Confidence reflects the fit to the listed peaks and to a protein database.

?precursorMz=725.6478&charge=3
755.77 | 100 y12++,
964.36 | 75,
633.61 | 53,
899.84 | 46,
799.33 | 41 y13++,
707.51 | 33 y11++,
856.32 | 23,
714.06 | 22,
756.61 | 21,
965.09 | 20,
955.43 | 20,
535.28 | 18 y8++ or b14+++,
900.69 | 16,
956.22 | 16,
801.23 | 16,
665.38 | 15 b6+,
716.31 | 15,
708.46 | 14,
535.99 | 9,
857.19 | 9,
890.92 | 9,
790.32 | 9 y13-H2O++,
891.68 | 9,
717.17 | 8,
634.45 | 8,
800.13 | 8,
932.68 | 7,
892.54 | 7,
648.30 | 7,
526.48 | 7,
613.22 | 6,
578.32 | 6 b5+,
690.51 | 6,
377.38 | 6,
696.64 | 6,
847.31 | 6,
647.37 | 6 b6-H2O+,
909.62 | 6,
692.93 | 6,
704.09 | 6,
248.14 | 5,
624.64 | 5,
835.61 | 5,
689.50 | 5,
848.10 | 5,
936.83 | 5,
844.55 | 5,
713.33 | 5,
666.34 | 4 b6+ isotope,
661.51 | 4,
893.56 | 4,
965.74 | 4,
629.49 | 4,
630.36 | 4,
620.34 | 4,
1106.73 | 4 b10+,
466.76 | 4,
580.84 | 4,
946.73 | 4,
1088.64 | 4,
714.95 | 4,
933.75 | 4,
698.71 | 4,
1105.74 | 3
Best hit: HMATHSPQ[+0.9840]KSHQC[+57.0215]AHC[+57.0215]EK (50%)
Measured neutral mass: 2173.922 Da

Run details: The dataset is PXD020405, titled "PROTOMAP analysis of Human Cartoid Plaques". Origin (species): Homo sapiens. The sample: material: carotid atherosclerotic plaque tissue; clinical group: carotid atherosclerosis; method: SDS-PAGE in-gel tryptic digest, label-free LC-MS/MS; fraction: gel band 10. Digestion was done with trypsin. The method of fragmentation was CID. MS2 resolution: low (0.5 m/z tolerance).